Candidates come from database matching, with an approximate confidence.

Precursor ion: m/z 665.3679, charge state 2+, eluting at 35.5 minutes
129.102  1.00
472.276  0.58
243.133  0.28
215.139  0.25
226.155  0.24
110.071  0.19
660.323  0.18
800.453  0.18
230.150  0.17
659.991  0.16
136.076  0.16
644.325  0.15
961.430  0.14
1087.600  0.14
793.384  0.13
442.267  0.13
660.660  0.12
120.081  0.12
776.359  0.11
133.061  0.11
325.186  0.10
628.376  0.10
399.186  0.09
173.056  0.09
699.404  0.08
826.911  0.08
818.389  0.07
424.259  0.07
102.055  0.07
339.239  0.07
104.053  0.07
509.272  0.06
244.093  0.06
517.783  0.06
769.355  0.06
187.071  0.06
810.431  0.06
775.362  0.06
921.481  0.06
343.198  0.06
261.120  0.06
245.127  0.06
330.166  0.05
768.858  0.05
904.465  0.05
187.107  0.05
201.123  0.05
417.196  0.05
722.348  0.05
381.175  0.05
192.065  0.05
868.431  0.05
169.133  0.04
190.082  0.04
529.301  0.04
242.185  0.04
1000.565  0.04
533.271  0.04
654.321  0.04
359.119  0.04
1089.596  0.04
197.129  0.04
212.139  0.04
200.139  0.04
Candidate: IESSITAGVPKLD (confidence 0.99)
Explained intensity: 30%
Cleavages seen: 7 of 12
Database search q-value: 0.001
From protein: Cathepsin B (LOC103512056, A0A1S4EF85)
Protein positions: 168-180
Taxon: Diaphorina citri
Neutral mass: 1328.721 Da
Residues whose order the peaks leave open: I1-E2, G8-V9, P10-D13
Ions assigned: 102.055 immonium E | 215.139 a2 | 243.133 b2 | 325.186 int(AGVP) | 330.166 b3 | 339.239 int(PKL) | 343.198 int(ITAG) | 399.186 b4-H2O | 417.196 b4 | 472.276 y4 | 628.376 y6 | 699.404 y7 | 800.453 y8 | 1000.565 y10 | 1087.600 y11

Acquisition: Origin (species): Diaphorina citri. Data were acquired on peptides that had not been treated with a protease. Spectrometer: Orbitrap Fusion Lumos.